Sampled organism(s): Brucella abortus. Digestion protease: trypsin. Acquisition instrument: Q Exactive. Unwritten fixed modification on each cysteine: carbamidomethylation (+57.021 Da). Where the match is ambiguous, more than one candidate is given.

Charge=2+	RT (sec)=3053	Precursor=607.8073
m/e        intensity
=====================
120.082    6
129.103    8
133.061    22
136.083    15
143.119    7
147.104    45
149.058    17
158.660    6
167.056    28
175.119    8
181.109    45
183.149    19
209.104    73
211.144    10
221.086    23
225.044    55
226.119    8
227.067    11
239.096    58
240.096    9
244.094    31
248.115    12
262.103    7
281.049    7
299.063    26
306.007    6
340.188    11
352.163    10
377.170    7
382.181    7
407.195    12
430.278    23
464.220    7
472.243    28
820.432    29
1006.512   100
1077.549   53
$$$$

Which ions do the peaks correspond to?
175.119 = y1 +R | 430.278 = y4 +LAA | 820.432 = y8 | 1006.512 = y9 +W | 1077.549 = y10 +A | 209.104 = b2 +HA | 377.170 = b3-H2O | 181.109 = a2 | 120.082 = Imm-F

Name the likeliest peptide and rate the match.
HAWGFADLAAR 0.99

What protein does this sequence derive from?
D-aminopeptidase (dap, Q579G4), residues 39 to 49.

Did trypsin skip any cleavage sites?
The peptide contains none.

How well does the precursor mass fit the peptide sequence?
Error +0.7 ppm vs. calculated m/z 607.8069.

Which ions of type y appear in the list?
y1, y4, y8, y9 and y10.